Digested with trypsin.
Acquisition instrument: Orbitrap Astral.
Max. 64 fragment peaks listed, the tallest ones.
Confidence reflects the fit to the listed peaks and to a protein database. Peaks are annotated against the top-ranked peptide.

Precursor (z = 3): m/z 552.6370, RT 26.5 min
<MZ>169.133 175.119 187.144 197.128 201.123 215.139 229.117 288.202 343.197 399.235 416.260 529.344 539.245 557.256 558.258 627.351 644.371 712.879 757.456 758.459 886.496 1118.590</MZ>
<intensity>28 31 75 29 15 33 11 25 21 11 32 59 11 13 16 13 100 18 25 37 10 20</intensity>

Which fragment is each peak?
y1 +R 175.119, y2 +L 288.202, y3 +Q 416.260, y4 +L 529.344, y5 +D 644.371, y6 +I 757.456, y7 +E 886.496, b2 +TL 215.139, b3 +Q 343.197, y3-NH3 399.235, y5-NH3 627.351, b2-H2O 197.128, a2 187.144, internal ID-CO 201.123, internal ID 229.117, internal PVSGSE 557.256

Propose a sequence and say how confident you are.
TLQPVSGSEIDLQLR (prob. 99%)

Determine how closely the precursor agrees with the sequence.
Against the calculated m/z of 552.6369, the error is +0.1 ppm.

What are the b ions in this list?
b2 and b3.

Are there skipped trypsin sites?
It has none.